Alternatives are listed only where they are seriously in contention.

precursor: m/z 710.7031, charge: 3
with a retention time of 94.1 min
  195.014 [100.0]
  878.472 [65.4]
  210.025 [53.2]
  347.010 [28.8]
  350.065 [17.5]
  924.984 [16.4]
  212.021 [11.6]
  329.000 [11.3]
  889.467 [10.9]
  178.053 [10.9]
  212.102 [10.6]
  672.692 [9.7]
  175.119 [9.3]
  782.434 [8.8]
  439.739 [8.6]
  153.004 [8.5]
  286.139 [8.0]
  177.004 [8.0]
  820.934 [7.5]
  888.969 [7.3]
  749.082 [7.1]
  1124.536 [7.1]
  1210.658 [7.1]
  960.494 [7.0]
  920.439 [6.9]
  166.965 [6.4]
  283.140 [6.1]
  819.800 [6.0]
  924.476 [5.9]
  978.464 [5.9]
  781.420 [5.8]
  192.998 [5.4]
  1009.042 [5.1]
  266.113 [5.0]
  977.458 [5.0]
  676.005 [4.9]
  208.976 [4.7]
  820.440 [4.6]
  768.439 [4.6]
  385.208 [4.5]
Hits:
* NPAAHC(cam)GLVGFKPSYGLVSR | 0.75
* NPAAHC(cam)GIVGFKPSYGLVSR | 0.20
The sequence fits with Ile and with Leu.
Neutral mass: 2129.087 Da
Assignments (first sequence):
175.12: y1
212.10: b2
266.11: b3-17
283.14: b3
439.74: y8^2+
672.69: y19^3+
781.42: y7
820.44: y15^2+
878.47: y8
888.97: y16^2+
889.47: y16^2+ isotope
920.44: b9
924.48: y17^2+
977.46: b10
978.46: b10 isotope
1124.54: b11
1210.66: y11

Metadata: Species in the dataset: Homo sapiens and Mus musculus. The protein sample was treated with trypsin for digestion. The mass spectrometer used for acquisition was Q Exactive.